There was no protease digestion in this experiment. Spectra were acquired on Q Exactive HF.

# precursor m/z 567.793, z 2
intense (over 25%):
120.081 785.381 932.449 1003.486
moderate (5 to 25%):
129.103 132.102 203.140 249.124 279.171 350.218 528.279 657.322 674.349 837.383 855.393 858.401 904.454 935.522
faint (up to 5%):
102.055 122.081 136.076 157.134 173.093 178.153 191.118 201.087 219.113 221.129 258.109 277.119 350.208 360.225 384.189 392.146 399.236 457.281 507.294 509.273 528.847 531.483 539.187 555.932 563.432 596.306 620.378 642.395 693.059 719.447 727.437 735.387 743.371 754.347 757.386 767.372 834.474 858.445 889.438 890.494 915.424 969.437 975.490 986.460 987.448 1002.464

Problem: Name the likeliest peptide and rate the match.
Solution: RELEEQFAL 99%

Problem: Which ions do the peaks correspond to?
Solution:
ion	m/z
Imm-E	102.06
Imm-F	120.08
y1	132.10
internal-FA-CO	191.12
y2	203.14
internal-FA	219.11
internal-EQ	258.11
y3	350.21
b6-H2O^2	384.19
b3	399.24
b4	528.28
b5	657.32
a6	757.39
b6-H2O	767.37
b6	785.38
a7	904.45
b7-NH3	915.42
b7	932.45
a8	975.49
b8-NH3	986.46
b8	1003.49
Another precursor seems to contribute: FEDFSKASGF/2 at m/z 567.76, with b2 277.12, b3 392.15, y5 509.27, y6 596.31, y7 743.37, b6 754.35, y8 858.40, b9 969.44, y9 987.45